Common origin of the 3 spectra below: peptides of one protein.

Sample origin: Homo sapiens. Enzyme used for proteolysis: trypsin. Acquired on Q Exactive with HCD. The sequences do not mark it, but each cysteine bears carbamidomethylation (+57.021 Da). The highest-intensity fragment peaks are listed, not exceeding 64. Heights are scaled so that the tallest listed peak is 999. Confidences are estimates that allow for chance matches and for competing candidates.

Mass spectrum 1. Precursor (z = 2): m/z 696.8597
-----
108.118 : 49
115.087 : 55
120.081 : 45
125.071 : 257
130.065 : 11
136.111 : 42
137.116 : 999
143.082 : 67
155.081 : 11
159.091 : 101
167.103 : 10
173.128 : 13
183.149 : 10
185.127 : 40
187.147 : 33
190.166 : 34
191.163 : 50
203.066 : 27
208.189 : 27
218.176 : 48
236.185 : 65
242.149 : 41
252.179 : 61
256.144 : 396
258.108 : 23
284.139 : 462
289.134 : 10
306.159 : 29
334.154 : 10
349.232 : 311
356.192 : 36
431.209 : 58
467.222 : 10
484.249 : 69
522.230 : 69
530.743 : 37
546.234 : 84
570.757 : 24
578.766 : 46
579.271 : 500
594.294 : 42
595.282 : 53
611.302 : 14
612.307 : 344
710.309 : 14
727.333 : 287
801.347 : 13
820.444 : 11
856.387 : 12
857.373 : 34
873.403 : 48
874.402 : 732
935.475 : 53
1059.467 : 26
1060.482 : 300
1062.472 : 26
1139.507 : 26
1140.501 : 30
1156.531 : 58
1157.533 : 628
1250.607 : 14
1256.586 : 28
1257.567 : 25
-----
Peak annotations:
m/z 185.127: y1 +R[+10.0083]
m/z 242.149: y2 +G
m/z 356.192: y3 +N
m/z 484.249: y4 +Q
m/z 612.307: y5 +Q
m/z 727.333: y6 +D
m/z 874.402: y7 +F
m/z 1060.482: y8 +W
m/z 530.743: y8++
m/z 1157.533: y9 +P
m/z 579.271: y9++
m/z 236.185: b2 +K[+8.0142]V
m/z 467.222: y4-NH3
m/z 595.282: y5-NH3
m/z 710.309: y6-NH3
m/z 856.387: y7-H2O
m/z 857.373: y7-NH3
m/z 522.230: y8-NH3++
m/z 1140.501: y9-NH3
m/z 570.757: y9-NH3++
m/z 218.176: b2-H2O
m/z 208.189: a2
m/z 256.144: internal-PW-CO
m/z 284.139: internal-PW
m/z 306.159: internal-WF-CO
m/z 334.154: internal-WF
m/z 431.209: internal-PWF
m/z 546.234: internal-PWFD
m/z 120.081: imm(F)
m/z 159.091: imm(W)
Top candidate: K[+8.0142]VPWFDQQNGR[+10.0083]
Chance of being right: 99%
Other contenders: none

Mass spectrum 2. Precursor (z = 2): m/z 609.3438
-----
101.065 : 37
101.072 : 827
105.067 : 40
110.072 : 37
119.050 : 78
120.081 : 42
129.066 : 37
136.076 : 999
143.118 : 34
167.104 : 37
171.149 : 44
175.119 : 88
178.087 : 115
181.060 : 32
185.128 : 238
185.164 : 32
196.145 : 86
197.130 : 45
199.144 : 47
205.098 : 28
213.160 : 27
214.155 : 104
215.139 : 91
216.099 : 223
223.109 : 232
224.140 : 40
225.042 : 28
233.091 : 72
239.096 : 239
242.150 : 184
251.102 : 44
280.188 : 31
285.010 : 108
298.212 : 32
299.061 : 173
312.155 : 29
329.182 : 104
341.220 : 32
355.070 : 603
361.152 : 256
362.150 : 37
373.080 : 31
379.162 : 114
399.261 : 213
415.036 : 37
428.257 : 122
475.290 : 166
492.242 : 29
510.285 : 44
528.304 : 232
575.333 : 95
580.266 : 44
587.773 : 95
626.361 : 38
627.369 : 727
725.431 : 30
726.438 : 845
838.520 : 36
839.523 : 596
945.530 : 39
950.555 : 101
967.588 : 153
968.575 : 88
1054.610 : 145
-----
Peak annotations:
m/z 185.128: y1 +R[+10.0083]
m/z 298.212: y2 +I
m/z 399.261: y3 +T
m/z 528.304: y4 +E
m/z 627.369: y5 +V
m/z 726.438: y6 +V
m/z 839.523: y7 +L
m/z 967.588: y8 +Q
m/z 1054.610: y9 +S
m/z 251.102: b2 +YS
m/z 379.162: b3 +Q
m/z 492.242: b4 +L
m/z 510.285: y4-H2O
m/z 950.555: y8-NH3
m/z 475.290: y8-H2O++
m/z 233.091: b2-H2O
m/z 361.152: b3-H2O
m/z 223.109: a2
m/z 171.149: internal-VV-CO
m/z 185.164: internal-LV-CO
m/z 197.130: internal-TI-H2O
m/z 199.144: internal-VV
m/z 213.160: internal-LV
m/z 214.155: internal-QL-CO
m/z 215.139: internal-TI
m/z 216.099: internal-SQ
m/z 242.150: internal-QL
m/z 329.182: internal-SQL
m/z 341.220: internal-QLV
m/z 101.072: imm(Q)
m/z 136.076: imm(Y)
Top candidate: YSQLVVETIR[+10.0083]
Chance of being right: 99%
Other contenders: none

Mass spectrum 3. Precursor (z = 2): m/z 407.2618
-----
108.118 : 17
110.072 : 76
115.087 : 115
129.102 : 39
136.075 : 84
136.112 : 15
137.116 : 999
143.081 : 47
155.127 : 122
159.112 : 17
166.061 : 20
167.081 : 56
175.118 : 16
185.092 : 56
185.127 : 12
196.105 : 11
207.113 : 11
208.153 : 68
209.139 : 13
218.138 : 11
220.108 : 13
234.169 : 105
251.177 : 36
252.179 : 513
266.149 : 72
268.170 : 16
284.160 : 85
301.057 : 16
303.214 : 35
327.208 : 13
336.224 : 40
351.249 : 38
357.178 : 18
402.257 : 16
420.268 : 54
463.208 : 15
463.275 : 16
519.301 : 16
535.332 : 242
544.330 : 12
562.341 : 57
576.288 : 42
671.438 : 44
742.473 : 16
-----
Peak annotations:
m/z 155.127: y1 +K[+8.0142]
m/z 252.179: y2 +P
m/z 351.249: y3 +V
m/z 535.332: y5 +PS
m/z 268.170: y5++
m/z 671.438: y6 +K[+8.0142]
m/z 336.224: y6++
m/z 742.473: y7 +A
m/z 143.081: b2 +AA
m/z 463.275: b5 +K[+8.0142]PS
m/z 562.341: b6 +V
m/z 137.116: y1-H2O
m/z 234.169: y2-H2O
m/z 420.268: y4-H2O
m/z 544.330: b6-H2O
m/z 115.087: a2
m/z 266.149: internal-PSV-H2O
m/z 284.160: internal-PSV
Top candidate: AAK[+8.0142]PSVPK[+8.0142]
Chance of being right: 99%
Other contenders: none

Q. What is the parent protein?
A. Histone H1.10 (H1-10, Q92522).

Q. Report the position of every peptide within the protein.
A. YSQLVVETIR (48-57), KVPWFDQQNGR (76-86), AAKPSVPK (200-207).

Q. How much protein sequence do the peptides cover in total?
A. The covered part amounts to 29 of 213 residues (14%).